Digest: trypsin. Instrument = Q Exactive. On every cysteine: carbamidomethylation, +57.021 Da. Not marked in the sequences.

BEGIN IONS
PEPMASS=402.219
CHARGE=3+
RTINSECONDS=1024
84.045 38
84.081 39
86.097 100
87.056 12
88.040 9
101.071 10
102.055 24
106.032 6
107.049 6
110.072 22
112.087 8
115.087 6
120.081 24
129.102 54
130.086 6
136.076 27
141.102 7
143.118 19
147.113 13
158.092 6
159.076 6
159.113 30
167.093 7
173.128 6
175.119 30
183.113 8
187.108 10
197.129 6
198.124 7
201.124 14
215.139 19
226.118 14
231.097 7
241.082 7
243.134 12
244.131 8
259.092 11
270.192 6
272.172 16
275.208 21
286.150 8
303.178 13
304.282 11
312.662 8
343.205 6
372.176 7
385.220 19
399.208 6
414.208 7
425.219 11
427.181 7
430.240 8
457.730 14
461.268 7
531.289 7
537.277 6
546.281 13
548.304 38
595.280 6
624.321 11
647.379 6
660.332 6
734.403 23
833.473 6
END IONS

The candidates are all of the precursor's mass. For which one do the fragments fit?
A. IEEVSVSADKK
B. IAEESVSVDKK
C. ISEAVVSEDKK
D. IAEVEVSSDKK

Option A, IEEVSVSADKK.

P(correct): 0.99
Peak assignments: 147.113 (y1); 275.208 (y2); 461.268 (y4); 548.304 (y5); 734.403 (y7); 833.473 (y8); 546.281 (y10(2+)); 243.134 (b2); 372.176 (b3); 129.102 (y1-H2O); 130.086 (y1-NH3); 187.108 (y3-NH3(2+)); 537.277 (y10-H2O(2+)); 215.139 (a2); 84.045 (imm. E-H2O); 84.081 (imm. K-NH3); 86.097 (imm. L/I); 88.040 (imm. D); 102.055 (imm. E)